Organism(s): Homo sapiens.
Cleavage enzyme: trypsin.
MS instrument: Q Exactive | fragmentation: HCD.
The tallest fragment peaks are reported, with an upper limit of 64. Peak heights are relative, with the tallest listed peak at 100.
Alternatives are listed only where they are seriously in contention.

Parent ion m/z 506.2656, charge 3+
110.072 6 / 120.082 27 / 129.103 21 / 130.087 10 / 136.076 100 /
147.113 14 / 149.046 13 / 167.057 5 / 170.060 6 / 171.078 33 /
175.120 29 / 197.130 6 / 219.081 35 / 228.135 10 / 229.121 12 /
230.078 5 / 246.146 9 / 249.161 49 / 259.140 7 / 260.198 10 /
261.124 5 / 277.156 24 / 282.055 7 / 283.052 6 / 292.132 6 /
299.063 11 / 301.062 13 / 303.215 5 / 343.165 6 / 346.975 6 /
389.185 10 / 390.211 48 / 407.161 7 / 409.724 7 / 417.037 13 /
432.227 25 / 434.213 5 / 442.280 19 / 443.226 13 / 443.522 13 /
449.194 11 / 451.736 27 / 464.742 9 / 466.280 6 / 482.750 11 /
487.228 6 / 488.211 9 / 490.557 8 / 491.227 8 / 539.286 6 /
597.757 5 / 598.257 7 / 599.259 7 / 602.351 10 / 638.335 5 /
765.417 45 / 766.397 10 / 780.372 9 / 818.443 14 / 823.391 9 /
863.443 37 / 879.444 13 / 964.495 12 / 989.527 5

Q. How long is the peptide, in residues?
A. A total of 11 residues.

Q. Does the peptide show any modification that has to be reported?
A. Yes, report carbamidomethylation on D8.

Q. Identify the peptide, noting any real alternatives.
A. YLYLTPQD[+57.0215]YKR 90%

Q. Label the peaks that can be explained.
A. 136.076 immonium Y, 175.120 y1, 249.161 a2, 259.140 b2-H2O, 277.156 b2, 303.215 y2, 432.227 y6++, 466.280 y3, 482.750 y7++, 539.286 y8++, 638.335 y4, 766.397 y5, 863.443 y6, 964.495 y7

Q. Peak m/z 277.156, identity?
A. The m/z 277.156 peak is b2, meaning the first 2 residues (YL), charge 1+.